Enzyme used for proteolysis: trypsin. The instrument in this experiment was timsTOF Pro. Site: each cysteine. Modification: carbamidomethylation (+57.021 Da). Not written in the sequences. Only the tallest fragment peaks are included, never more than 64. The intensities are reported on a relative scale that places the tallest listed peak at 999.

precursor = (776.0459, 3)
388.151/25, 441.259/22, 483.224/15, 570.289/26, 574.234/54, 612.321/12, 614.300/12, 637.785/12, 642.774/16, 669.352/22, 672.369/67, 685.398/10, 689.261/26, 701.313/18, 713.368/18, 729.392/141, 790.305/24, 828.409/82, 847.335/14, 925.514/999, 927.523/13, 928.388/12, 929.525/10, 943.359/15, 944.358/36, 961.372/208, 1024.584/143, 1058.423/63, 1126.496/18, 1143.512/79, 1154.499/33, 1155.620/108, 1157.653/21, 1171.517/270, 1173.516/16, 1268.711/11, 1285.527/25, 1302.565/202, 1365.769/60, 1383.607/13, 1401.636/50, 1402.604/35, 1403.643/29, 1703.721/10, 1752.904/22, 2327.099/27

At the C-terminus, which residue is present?
Arginine, R.

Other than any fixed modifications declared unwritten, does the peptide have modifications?
Negative.

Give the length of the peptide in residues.
Residues: 22.

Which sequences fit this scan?
GQECVDTGNPIMVPVGPETLGR
ID confidence: 99%

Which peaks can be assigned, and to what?
y6 at 672.37 | y7 +G at 729.39 | y9 +PV at 925.51 | y10 +V at 1024.58 | y11 +M at 1155.62 | y12 +I at 1268.71 | y13 +P at 1365.77 | y17 at 1752.90 | b5 at 574.23 | b6 +D at 689.26 | b7 +T at 790.31 | b8 +G at 847.34 | b9 +N at 961.37 | b10 +P at 1058.42 | b11 +I at 1171.52 | b12 +M at 1302.57 | b13 +V at 1401.64 | b9-H2O at 943.36 | b9-NH3 at 944.36 | b11-NH3 at 1154.50 | b12-NH3 at 1285.53 | b13-H2O at 1383.61 | a11 at 1143.51 | int. DTGN at 388.15

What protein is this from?
ATP synthase subunit beta (AM587_10013144, W2GK80), residues 90 to 111.

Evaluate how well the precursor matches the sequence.
Calc. m/z 776.0437, error +2.8 ppm.